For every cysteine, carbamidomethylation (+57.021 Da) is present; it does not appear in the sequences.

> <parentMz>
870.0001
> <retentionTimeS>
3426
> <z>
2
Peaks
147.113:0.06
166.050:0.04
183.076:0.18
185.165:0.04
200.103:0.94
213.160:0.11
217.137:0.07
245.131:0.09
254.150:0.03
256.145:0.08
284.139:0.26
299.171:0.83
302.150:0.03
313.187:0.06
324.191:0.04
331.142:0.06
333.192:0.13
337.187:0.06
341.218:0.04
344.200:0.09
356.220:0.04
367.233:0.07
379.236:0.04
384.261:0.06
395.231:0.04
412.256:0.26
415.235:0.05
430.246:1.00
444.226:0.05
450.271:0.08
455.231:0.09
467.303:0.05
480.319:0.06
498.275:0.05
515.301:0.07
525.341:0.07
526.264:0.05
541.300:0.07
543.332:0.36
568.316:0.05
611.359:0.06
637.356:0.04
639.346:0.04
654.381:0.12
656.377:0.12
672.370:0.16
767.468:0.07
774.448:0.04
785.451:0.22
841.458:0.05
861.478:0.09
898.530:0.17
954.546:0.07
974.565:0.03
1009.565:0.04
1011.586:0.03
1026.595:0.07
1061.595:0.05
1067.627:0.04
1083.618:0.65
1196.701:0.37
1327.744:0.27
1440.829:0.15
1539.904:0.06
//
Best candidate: AQVLMLGQILELPWK 0.99
PTMs: none
Molecular formula: C82H135N19O20S
Precursor error: +0.3 ppm
Matched intensity: 83%
Bond coverage: 13 of 14
Source protein: Fanconi anemia group E protein (FANCE, Q9HB96)
Protein positions: 433-447
Protein's organism: Homo sapiens
Peak labels: {"y3": 430.246, "b2": 200.103, "b3": 299.171, "y9": 1083.618, "y10": 1196.701, "y4": 543.332, "y11": 1327.744, "b4": 412.256, "int PW": 284.139, "y6": 785.451, "b2-NH3": 183.076, "y7": 898.530, "y5": 672.370, "y12": 1440.829, "y2": 333.192, "b6": 656.377, "int VL": 213.160, "int VLM": 344.200, "prec-NH3++": 861.478, "int LM": 245.131, "int PW-CO": 256.145, "y8": 1026.595, "b9": 954.546, "int LM-CO": 217.137, "y13": 1539.904, "a4": 384.261, "y1": 147.113, "b5-NH3": 526.264, "int LMLG": 415.235, "b8": 841.458, "int VL-CO": 185.165, "int QVL": 341.218, "b6-NH3": 639.346, "int ILE": 356.220, "b10": 1067.627, "y8-NH3": 1009.565, "b4-NH3": 395.231, "int MLG": 302.150}

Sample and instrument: Sample organism: Homo sapiens. Fragmentation mode: HCD.